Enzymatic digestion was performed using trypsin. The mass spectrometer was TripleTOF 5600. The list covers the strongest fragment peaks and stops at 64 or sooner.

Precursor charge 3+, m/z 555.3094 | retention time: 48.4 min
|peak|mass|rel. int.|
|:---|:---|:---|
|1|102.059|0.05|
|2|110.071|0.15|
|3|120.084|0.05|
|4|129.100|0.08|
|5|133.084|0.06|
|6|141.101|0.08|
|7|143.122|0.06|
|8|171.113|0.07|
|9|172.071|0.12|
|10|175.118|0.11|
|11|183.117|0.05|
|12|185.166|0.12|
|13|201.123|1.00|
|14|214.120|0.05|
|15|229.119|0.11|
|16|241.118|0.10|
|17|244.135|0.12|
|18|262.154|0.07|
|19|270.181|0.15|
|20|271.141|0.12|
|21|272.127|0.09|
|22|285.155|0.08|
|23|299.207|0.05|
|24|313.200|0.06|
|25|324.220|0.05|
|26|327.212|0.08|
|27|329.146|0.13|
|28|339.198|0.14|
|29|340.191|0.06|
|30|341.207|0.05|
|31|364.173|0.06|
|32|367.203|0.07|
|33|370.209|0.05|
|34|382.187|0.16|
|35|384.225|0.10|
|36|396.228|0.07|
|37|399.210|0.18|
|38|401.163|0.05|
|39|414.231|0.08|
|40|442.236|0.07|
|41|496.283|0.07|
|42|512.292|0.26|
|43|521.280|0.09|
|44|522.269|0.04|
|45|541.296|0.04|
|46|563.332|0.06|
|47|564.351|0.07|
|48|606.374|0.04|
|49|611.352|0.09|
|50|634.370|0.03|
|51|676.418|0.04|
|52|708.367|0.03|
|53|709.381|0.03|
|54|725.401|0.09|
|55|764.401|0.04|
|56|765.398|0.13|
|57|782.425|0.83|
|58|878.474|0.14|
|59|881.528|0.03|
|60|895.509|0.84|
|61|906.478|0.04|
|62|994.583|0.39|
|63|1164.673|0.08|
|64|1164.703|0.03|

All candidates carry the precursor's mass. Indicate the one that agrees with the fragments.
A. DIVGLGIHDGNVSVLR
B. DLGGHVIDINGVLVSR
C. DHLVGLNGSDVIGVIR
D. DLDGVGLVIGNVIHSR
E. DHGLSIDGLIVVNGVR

Which one? D, DLDGVGLVIGNVIHSR.

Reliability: very strong
Fragment assignments:
| m/z | ion |
|---|---|
| 110.071 | immonium H |
| 171.113 | internal GL |
| 172.071 | internal GN |
| 175.118 | y1 |
| 201.123 | a2 |
| 229.119 | b2 |
| 262.154 | y2 |
| 270.181 | internal VGL |
| 271.141 | internal GNV |
| 285.155 | internal IGN |
| 329.146 | internal DGVG |
| 382.187 | y3-NH3 |
| 384.225 | internal VIGN |
| 399.210 | y3 |
| 401.163 | b4 |
| 512.292 | y4 |
| 611.352 | y5 |
| 708.367 | y6-NH3 |
| 725.401 | y6 |
| 764.401 | y7-H2O |
| 765.398 | y7-NH3 |
| 782.425 | y7 |
| 878.474 | y8-NH3 |
| 895.509 | y8 |
| 994.583 | y9 |
| 1164.673 | y11 |